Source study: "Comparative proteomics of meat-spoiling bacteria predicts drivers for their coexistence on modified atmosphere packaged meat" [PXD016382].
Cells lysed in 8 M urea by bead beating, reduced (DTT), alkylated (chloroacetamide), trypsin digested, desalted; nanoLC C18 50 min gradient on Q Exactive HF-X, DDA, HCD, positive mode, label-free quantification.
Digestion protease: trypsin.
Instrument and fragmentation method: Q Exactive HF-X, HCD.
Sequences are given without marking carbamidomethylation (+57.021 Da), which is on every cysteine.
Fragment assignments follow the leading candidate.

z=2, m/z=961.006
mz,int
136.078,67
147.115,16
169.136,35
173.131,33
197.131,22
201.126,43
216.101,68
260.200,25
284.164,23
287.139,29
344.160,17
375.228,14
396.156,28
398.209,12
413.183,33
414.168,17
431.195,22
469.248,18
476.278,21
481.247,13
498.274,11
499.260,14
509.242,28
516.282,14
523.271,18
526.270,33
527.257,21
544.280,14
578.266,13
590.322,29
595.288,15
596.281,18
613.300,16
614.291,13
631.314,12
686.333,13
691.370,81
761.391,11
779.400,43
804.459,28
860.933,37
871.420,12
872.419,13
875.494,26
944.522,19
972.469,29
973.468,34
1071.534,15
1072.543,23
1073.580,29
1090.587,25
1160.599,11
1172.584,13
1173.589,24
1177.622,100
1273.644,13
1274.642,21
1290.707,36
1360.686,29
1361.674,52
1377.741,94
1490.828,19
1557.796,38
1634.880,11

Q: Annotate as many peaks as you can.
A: y11 = 1177.622, y13 = 1377.741, y6 = 691.370, b2 = 216.101, internal-SI = 201.126, y12 = 1290.707, b6-H2O = 526.270, b5-H2O = 413.183, internal-SI-CO = 173.131, y5 = 590.322, b3 = 287.139, y7 = 804.459, y8 = 875.494, y2 = 260.200, y10 = 1090.587, b5 = 431.195, b6-NH3 = 527.257, y4 = 476.278, y9-H2O = 944.522, y14 = 1490.828, b5-NH3 = 414.168, b4 = 344.160, y1 = 147.115, b7-H2O = 613.300, b6 = 544.280, a6 = 516.282, y3 = 375.228, b7-NH3 = 614.291, b7 = 631.314, y11-NH3 = 1160.599, y16 = 1634.880

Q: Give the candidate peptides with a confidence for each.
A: TNAGSISLSQSAITNTDLK
Chance of being right: 99%